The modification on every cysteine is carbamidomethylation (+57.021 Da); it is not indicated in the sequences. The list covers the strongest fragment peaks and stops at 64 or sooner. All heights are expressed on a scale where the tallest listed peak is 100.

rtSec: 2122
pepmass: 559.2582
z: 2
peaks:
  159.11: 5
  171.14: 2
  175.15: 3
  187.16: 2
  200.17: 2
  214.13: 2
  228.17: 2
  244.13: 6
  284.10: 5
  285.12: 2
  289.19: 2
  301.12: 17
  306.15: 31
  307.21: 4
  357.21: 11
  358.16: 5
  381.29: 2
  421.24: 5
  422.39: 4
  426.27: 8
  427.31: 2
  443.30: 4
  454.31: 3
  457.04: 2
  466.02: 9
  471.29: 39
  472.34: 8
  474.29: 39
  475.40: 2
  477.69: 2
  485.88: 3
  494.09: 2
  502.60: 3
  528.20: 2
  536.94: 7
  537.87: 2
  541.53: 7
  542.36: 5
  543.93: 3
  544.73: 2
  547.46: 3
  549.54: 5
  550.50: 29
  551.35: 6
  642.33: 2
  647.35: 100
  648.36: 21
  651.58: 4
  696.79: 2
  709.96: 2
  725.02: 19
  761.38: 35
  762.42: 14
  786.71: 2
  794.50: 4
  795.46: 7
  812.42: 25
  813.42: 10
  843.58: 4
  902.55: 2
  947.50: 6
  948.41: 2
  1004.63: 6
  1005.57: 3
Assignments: 175.15 = y1 | 306.15 = y2 | 421.24 = y3 | 647.35 = y5 | 761.38 = y6 | 381.29 = y6++ | 947.50 = y7 | 474.29 = y7++ | 171.14 = b2 | 357.21 = b3 | 471.29 = b4 | 812.42 = b7 | 289.19 = y2-NH3 | 454.31 = b4-NH3 | 795.46 = b7-NH3 | 443.30 = a4 | 550.50 = prec-H2O++ | 159.11 = immonium W | 472.34 = b4 isotope | 648.36 = y5 isotope | 762.42 = y6 isotope | 813.42 = b7 isotope | 948.41 = y7 isotope
Candidates, best first:
#1 LGWNPEDMR 99%
Elemental formula: C48H72N14O15S
Monoisotopic mass: 1116.5022 Da
Precursor mass error: -0.3 ppm
Intensity explained: 70%
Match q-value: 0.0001
Order not shown by the fragments: L1-G2, P5-E6

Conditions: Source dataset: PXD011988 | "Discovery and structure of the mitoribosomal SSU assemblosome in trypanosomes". Origin (species): Trypanosoma brucei brucei TREU927. Affinity-purified small subunit assembly intermediate of the Trypanosoma brucei mitochondrial ribosome was analysed by LC-MS/MS to inventory mitoribosomal proteins and maturation factors. The inventory supported a cryo-EM structure. No comparison groups are designed. The protease used was trypsin. The instrument in this experiment was LTQ Orbitrap Elite. Fragment tolerance: 0.5 m/z.